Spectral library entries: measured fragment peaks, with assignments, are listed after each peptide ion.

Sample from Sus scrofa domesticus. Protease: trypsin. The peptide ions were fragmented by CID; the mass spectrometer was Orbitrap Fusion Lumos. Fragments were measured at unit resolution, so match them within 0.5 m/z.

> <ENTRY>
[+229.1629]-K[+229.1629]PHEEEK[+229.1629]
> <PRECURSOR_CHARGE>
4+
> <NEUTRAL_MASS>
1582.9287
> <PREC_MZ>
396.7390
• 195.0 [0.022]
• 207.2 [0.016]
• 213.1 [0.028]
• 230.2 [0.081]
• 231.1 [0.021]
• 241.0 [0.114]
• 241.9 [0.011]
• 244.2 [0.093]
• 253.0 [0.024]
• 259.0 [0.017]
• 259.8 [0.026]
• 265.1 [0.119]
• 274.6 [0.113]
• 280.2 [0.023]
• 294.2 [0.065]
• 299.6 [0.025]
• 308.4 [0.098]
• 313.2 [0.016]
• 317.6 [0.380] b4+++ or y3++
• 318.4 [0.016]
• 320.7 [0.019]
• 322.7 [0.013]
• 323.6 [0.014]
• 330.2 [0.011]
• 342.7 [0.056]
• 344.1 [0.022]
• 345.1 [0.024]
• 346.2 [0.012]
• 351.3 [0.138]
• 352.2 [0.034]
• 353.5 [0.013]
• 354.5 [0.016]
• 355.4 [0.054]
• 358.3 [0.066]
• 359.8 [0.024]
• 360.5 [0.470] b5+++
• 361.8 [0.010]
• 362.9 [0.020]
• 364.2 [0.029]
• 365.6 [0.011]
• 366.8 [0.010]
• 367.7 [0.013]
• 368.7 [0.018]
• 369.9 [0.025]
• 371.5 [0.013]
• 373.2 [0.076]
• 375.2 [0.021]
• 376.2 [0.333] y1
• 377.2 [0.044] y1 isotope
• 378.8 [0.042]
• 380.5 [0.045]
• 382.5 [0.051]
• 385.3 [0.026]
• 387.1 [0.014]
• 387.8 [0.177]
• 388.5 [0.012]
• 389.3 [0.026]
• 390.0 [0.015]
• 390.9 [0.031]
• 392.1 [0.139] prec-H2O++++
• 403.6 [0.057]
• 409.6 [0.035]
• 410.6 [0.074]
• 411.3 [1.000] b3++
• 412.6 [0.028]
• 413.5 [0.011]
• 415.5 [0.057]
• 424.7 [0.014]
• 432.2 [0.010]
• 446.1 [0.010]
• 452.3 [0.011]
• 454.0 [0.012]
• 455.0 [0.014]
• 461.5 [0.022]
• 470.2 [0.045]
• 471.2 [0.012]
• 473.1 [0.038]
• 475.9 [0.301] b4++
• 477.3 [0.053]
• 479.9 [0.062]
• 486.2 [0.018]
• 487.2 [0.081] y2-H2O
• 499.4 [0.011]
• 505.2 [0.251] y2
• 506.3 [0.050] y2 isotope
• 507.1 [0.021]
• 507.9 [0.019]
• 515.7 [0.397]
• 516.7 [0.099]
• 517.4 [0.171]
• 525.8 [0.012]
• 531.4 [0.012]
• 540.3 [0.068]
• 587.3 [0.022] b1
• 613.8 [0.015]
• 616.2 [0.039]
• 634.2 [0.112] y3
• 635.3 [0.031] y3 isotope
• 636.1 [0.012]
• 745.3 [0.011]
END
How sure: 99%

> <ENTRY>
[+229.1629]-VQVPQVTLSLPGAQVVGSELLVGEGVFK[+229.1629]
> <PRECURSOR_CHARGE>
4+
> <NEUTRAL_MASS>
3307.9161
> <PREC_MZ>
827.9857
• 376.2 [0.069] y1
• 440.9 [0.026]
• 482.4 [0.066]
• 491.5 [0.068]
• 505.2 [0.022]
• 523.2 [0.091] y2
• 524.5 [0.021]
• 538.9 [0.094] b8-H2O++ or y8++
• 547.8 [0.027]
• 556.2 [0.052] b3
• 557.5 [0.023]
• 582.1 [0.091]
• 582.7 [0.139]
• 591.1 [0.037]
• 591.9 [0.029]
• 639.0 [0.317] b10-H2O++
• 648.2 [0.063]
• 677.3 [0.037]
• 679.2 [0.047]
• 680.6 [0.023]
• 703.6 [0.022]
• 715.2 [0.062]
• 727.3 [0.025]
• 733.1 [0.020]
• 747.0 [0.040]
• 757.2 [0.023]
• 763.1 [0.024]
• 764.0 [0.022]
• 770.2 [0.023]
• 771.6 [0.141]
• 776.3 [0.037]
• 778.7 [0.043]
• 781.2 [0.024]
• 782.2 [0.034]
• 784.3 [0.042]
• 790.0 [0.027]
• 792.3 [0.038]
• 795.6 [0.027]
• 800.3 [0.039]
• 801.4 [0.031]
• 803.2 [0.031]
• 804.7 [0.020]
• 805.7 [0.023]
• 806.6 [0.028]
• 808.2 [0.025]
• 810.0 [0.101]
• 811.2 [0.030]
• 814.3 [0.020]
• 815.4 [0.021]
• 816.3 [0.020]
• 863.2 [0.033]
• 865.4 [0.055] y6
• 866.5 [0.038] y6 isotope
• 873.8 [0.034]
• 874.5 [0.027]
• 879.6 [0.025]
• 880.4 [0.075] b6
• 881.5 [0.031] b6 isotope
• 896.6 [0.029]
• 897.9 [0.022]
• 911.0 [0.021]
• 917.5 [0.021]
• 921.6 [0.021]
• 923.3 [0.032]
• 924.0 [0.049]
• 925.0 [0.043]
• 929.7 [0.066]
• 931.7 [0.022]
• 938.3 [0.021]
• 941.2 [0.052]
• 942.5 [0.021]
• 943.7 [0.036]
• 944.5 [0.023]
• 945.5 [0.079]
• 952.2 [0.024]
• 960.3 [0.028]
• 965.6 [0.028]
• 973.3 [0.022]
• 978.2 [0.026]
• 979.2 [0.078]
• 981.2 [0.020]
• 996.4 [0.024]
• 998.0 [0.022]
• 998.8 [0.035]
• 999.5 [0.031]
• 1008.4 [1.000] y18++
• 1011.0 [0.023]
• 1042.6 [0.025]
• 1051.3 [0.036]
• 1064.7 [0.041]
• 1108.2 [0.074]
• 1109.1 [0.036]
• 1150.6 [0.023]
• 1163.7 [0.045]
• 1173.4 [0.021]
• 1199.5 [0.028]
• 1223.1 [0.036]
• 1294.7 [0.037] b10
• 1295.7 [0.025] b10 isotope
• 1481.5 [0.022]
END
How sure: 99%

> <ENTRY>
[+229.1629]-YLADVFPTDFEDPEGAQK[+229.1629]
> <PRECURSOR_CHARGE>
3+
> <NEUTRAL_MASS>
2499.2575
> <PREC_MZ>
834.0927
• 376.2 [0.359] y1
• 377.1 [0.084] y1 isotope
• 420.9 [0.056]
• 429.8 [0.611] y6++
• 463.1 [0.064]
• 487.5 [0.296]
• 504.3 [0.438] y2
• 505.3 [0.058] y2 isotope
• 530.4 [0.049]
• 556.2 [0.090]
• 575.2 [0.119] y3
• 576.3 [0.049] y3 isotope
• 590.2 [0.163]
• 604.6 [0.058]
• 617.4 [0.053]
• 625.2 [0.079] y9++
• 626.3 [0.120] b9++
• 632.3 [0.293] y4
• 633.4 [0.062] y4 isotope
• 641.6 [0.056]
• 669.3 [0.131]
• 699.6 [0.083]
• 700.3 [0.110] b10++
• 705.2 [0.221]
• 706.1 [0.082]
• 713.1 [0.056]
• 733.1 [0.048]
• 743.6 [0.055]
• 761.2 [0.068]
• 762.4 [0.049]
• 764.1 [0.093] b11++
• 765.0 [0.115]
• 768.4 [0.069]
• 770.4 [0.052]
• 772.5 [0.080]
• 773.4 [0.114]
• 776.9 [0.054]
• 782.3 [0.798] y12++
• 785.0 [0.064]
• 790.0 [0.071]
• 791.6 [0.610]
• 802.0 [0.049]
• 803.7 [0.053]
• 804.4 [0.055]
• 806.2 [0.065]
• 812.8 [0.508] b12-H2O++
• 816.3 [0.175]
• 817.3 [0.083]
• 822.2 [0.098] b12++
• 852.2 [0.105]
• 855.3 [0.079] y13++
• 856.2 [0.102]
• 858.3 [0.450] y6
• 859.4 [0.210] y6 isotope
• 870.5 [0.058] b13++
• 871.4 [0.049]
• 876.2 [0.074]
• 877.3 [0.062]
• 878.4 [0.057]
• 884.0 [0.053]
• 898.5 [0.071]
• 905.7 [0.051]
• 926.0 [0.060] b14-H2O++
• 931.1 [0.082]
• 934.6 [0.050]
• 935.5 [0.051]
• 938.4 [1.000] b6
• 939.4 [0.612] b6 isotope
• 940.5 [0.098]
• 948.7 [0.059]
• 954.5 [0.061]
• 955.5 [0.065]
• 963.4 [0.333] b15++
• 973.4 [0.351] y7
• 974.4 [0.156] y7 isotope
• 975.3 [0.059]
• 989.8 [0.068]
• 990.7 [0.053]
• 998.2 [0.057]
• 998.9 [0.237] b16++
• 999.7 [0.376]
• 1019.4 [0.083]
• 1020.2 [0.059]
• 1054.2 [0.124]
• 1059.3 [0.062]
• 1063.2 [0.645] b17++
• 1102.5 [0.121] y8
• 1103.5 [0.078] y8 isotope
• 1135.6 [0.059]
• 1136.5 [0.095] b8
• 1137.6 [0.060] b8 isotope
• 1171.9 [0.165]
• 1173.0 [0.154]
• 1251.6 [0.115] b9
• 1252.6 [0.076] b9 isotope
• 1527.5 [0.115] b11
• 1528.5 [0.104] b11 isotope
• 1642.6 [0.210] b12
• 1643.6 [0.286]
• 1644.6 [0.076]
END
How sure: 99%

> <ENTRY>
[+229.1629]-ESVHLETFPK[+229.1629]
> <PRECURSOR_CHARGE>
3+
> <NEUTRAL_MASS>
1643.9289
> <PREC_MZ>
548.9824
• 230.1 [0.085]
• 237.2 [0.028]
• 262.1 [0.051]
• 329.3 [0.031]
• 334.3 [0.064]
• 341.6 [0.209] b4++
• 343.2 [0.054]
• 361.2 [0.044]
• 376.2 [0.201] y1
• 377.2 [0.044] y1 isotope
• 383.9 [0.034]
• 398.2 [0.139] b5++
• 418.2 [0.032]
• 434.2 [0.066]
• 436.1 [0.035]
• 447.2 [0.078]
• 448.6 [0.076]
• 462.8 [0.431] b6++
• 464.2 [0.032]
• 472.1 [0.082]
• 473.2 [1.000] y2
• 473.9 [0.088]
• 474.5 [0.187]
• 482.1 [0.030]
• 485.3 [0.050]
• 489.0 [0.030]
• 490.0 [0.029]
• 491.1 [0.044]
• 491.8 [0.051]
• 492.6 [0.050]
• 495.5 [0.035]
• 499.3 [0.060]
• 503.7 [0.037]
• 504.4 [0.815] b7-H2O++
• 506.1 [0.041]
• 507.3 [0.030]
• 510.1 [0.029]
• 511.0 [0.048]
• 513.4 [0.474] b7++
• 515.6 [0.044]
• 516.8 [0.110]
• 517.9 [0.043]
• 518.8 [0.038]
• 521.3 [0.100]
• 522.4 [0.157]
• 525.1 [0.044]
• 526.2 [0.039]
• 527.4 [0.162] b3-H2O
• 528.2 [0.045] b3-H2O isotope
• 528.8 [0.031]
• 529.5 [0.031]
• 531.0 [0.112]
• 532.7 [0.069]
• 534.0 [0.084]
• 535.2 [0.059]
• 536.5 [0.058]
• 537.2 [0.093]
• 537.8 [0.045]
• 538.7 [0.053]
• 540.0 [0.321]
• 541.5 [0.032]
• 543.0 [0.499] prec-H2O+++
• 560.2 [0.029]
• 563.8 [0.168]
• 565.1 [0.033]
• 567.6 [0.029]
• 572.7 [0.200]
• 574.1 [0.050]
• 576.7 [0.031]
• 577.9 [0.604] b8-H2O++
• 579.2 [0.029]
• 586.7 [0.354] b8++
• 591.6 [0.038]
• 599.9 [0.130]
• 602.1 [0.036]
• 603.2 [0.037]
• 613.4 [0.030]
• 620.5 [0.174] y3
• 626.2 [0.051]
• 635.5 [0.170] b9++
• 644.4 [0.041]
• 660.3 [0.032]
• 679.6 [0.032]
• 682.2 [0.112] b4
• 685.2 [0.069]
• 692.3 [0.115]
• 721.4 [0.227] y4
• 737.5 [0.035]
• 738.4 [0.056]
• 744.0 [0.066]
• 745.0 [0.043]
• 746.0 [0.041]
• 768.4 [0.077]
• 850.5 [0.085] y5
• 861.3 [0.031]
• 922.1 [0.040]
• 938.4 [0.040]
• 939.4 [0.063]
• 942.5 [0.042]
• 960.5 [0.084]
END
How sure: 99%

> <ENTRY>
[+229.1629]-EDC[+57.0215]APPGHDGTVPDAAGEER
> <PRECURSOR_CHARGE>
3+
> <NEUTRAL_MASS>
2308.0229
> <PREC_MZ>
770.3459
• 331.2 [0.090] a1
• 388.2 [0.073]
• 474.2 [0.133] b2
• 504.0 [0.063]
• 533.2 [0.073]
• 547.4 [0.198] b8++
• 603.4 [0.062]
• 604.5 [0.127]
• 605.2 [0.207]
• 632.2 [0.208] y6
• 633.3 [0.300] b10++
• 634.4 [0.094]
• 641.1 [0.078]
• 644.5 [0.130]
• 655.3 [0.061]
• 662.2 [0.101]
• 666.0 [0.061]
• 668.0 [0.063]
• 669.8 [0.062]
• 674.6 [0.330]
• 675.3 [0.357]
• 677.4 [0.124] y13++
• 684.0 [0.406] b11++
• 688.4 [0.065]
• 689.6 [0.122]
• 697.1 [0.388]
• 698.3 [0.286]
• 701.7 [0.062]
• 705.3 [0.430] b4
• 706.5 [0.216] b4 isotope
• 707.6 [0.059]
• 708.5 [0.089]
• 710.4 [0.241]
• 711.4 [0.103]
• 712.5 [0.091]
• 716.6 [0.188]
• 719.3 [0.081]
• 720.4 [0.205]
• 721.7 [0.156]
• 724.5 [0.853] b12-H2O++
• 726.0 [0.148]
• 727.0 [0.102]
• 728.5 [0.081]
• 729.4 [0.093] y7-H2O
• 730.3 [0.239] y7-NH3
• 732.0 [0.386]
• 733.1 [0.225]
• 734.0 [0.478]
• 735.1 [0.205]
• 736.6 [0.107]
• 738.0 [0.423]
• 738.7 [0.443]
• 739.5 [0.105]
• 740.6 [0.119]
• 742.2 [0.376]
• 743.4 [0.178]
• 744.3 [0.127]
• 745.4 [0.072]
• 747.4 [0.078] y7
• 749.0 [0.689]
• 750.8 [0.127]
• 751.7 [0.065]
• 752.7 [0.631]
• 754.3 [0.104] y15++
• 755.0 [0.164]
• 756.0 [0.099]
• 756.9 [0.127]
• 758.7 [0.330]
• 761.5 [0.261]
• 762.3 [0.068]
• 788.9 [0.059]
• 794.0 [0.073] y16-H2O++
• 802.5 [0.277]
• 803.6 [0.258]
• 817.9 [0.077]
• 839.5 [0.128] b14++
• 843.3 [0.189]
• 844.2 [1.000] y8
• 845.2 [0.439] y8 isotope
• 846.3 [0.085]
• 918.3 [0.099] y18++
• 943.5 [0.147] y9
• 944.5 [0.087] y9 isotope
• 956.3 [0.164] b7
• 961.6 [0.081]
• 970.7 [0.088]
• 994.7 [0.105]
• 1003.3 [0.097] b18++
• 1004.1 [0.114]
• 1044.5 [0.086] y10
• 1101.5 [0.177] y11
• 1102.5 [0.131] y11 isotope
• 1124.7 [0.069]
• 1211.5 [0.082]
• 1212.4 [0.085]
• 1216.4 [0.125] y12
• 1217.5 [0.110] y12 isotope
• 1382.5 [0.078]
• 1383.5 [0.082]
• 1385.5 [0.068]
END
How sure: 99%